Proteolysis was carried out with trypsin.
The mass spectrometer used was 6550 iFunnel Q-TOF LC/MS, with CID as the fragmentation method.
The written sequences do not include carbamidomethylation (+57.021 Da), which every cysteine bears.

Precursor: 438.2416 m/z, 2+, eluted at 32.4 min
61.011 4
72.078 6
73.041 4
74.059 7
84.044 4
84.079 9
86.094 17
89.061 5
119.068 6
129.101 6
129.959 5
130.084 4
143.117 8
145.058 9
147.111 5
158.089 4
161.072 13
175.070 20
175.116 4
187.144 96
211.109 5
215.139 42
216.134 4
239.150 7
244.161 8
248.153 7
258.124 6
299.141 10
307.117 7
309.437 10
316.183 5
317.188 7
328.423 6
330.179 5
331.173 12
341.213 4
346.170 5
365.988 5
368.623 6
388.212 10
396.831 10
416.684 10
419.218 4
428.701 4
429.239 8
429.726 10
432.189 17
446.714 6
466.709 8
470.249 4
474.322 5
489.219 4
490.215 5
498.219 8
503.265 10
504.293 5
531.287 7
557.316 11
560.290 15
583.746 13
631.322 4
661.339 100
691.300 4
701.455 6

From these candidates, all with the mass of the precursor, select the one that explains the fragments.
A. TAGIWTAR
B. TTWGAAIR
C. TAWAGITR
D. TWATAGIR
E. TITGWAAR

The answer is E.

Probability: 95%
Ions assigned: {"661.339": "y6", "187.144": "a2", "215.139": "b2", "86.094": "imm L/I", "560.290": "y5", "331.173": "y6^2", "429.726": "prec-NH3^2", "503.265": "y4", "429.239": "prec-H2O^2", "317.188": "y3", "74.059": "a1", "258.124": "WA internal", "316.183": "b3", "158.089": "y1-NH3", "175.116": "y1"}